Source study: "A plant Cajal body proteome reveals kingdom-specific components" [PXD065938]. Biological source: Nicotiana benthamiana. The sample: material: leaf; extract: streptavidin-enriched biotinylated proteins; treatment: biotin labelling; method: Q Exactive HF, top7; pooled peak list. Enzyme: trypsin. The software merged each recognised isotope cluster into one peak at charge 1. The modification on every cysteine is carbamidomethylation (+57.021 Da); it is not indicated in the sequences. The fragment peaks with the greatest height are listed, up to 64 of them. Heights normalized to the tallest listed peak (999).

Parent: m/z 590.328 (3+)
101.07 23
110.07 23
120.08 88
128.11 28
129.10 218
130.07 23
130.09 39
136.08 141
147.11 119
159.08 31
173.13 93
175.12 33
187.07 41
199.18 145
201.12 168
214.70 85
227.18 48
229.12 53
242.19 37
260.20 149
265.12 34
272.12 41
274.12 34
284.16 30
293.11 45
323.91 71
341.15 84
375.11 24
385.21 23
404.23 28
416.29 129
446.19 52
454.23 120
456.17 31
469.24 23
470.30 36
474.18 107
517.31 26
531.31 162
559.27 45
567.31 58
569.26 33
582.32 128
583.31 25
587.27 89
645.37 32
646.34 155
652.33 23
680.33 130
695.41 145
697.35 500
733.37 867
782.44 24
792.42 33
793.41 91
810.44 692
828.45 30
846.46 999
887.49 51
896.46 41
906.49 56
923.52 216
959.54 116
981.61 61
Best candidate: DLKPENLLISDN[+0.9840]GVLK
Conf.: near certain, 99%
Other candidates: n/a
Modified residues: deamidation on N12; Elemental formula: C78H133N19O27; Calculated monoisotopic mass: 1767.9618 Da; Explained intensity: 76%; Observed mass: 1767.962 Da; Order taken from the database: D1-L2, K3-E5, G13-V14
Identified fragments:
ion	m/z
y1	147.11
y2	260.20
y4	416.29
y5	531.31
y6	646.34
y7	733.37
y8	846.46
y9	959.54
b2	229.12
b5	583.31
b6	697.35
b7	810.44
b8	923.52
y1-H2O	129.10
y1-NH3	130.09
y2-H2O	242.19
y8-H2O	828.45
b6-NH3	680.33
b7-H2O	792.42
b7-NH3	793.41
b8-NH3	906.49
a2	201.12
a7	782.44
LL-CO internal	199.18
LL internal	227.18
N[+0.9840]GV internal	272.12
PEN internal	341.15
SDN[+0.9840]G internal	375.11
N[+0.9840]GVL internal	385.21
PENL internal	454.23
KPEN internal	469.24
PENLL internal	567.31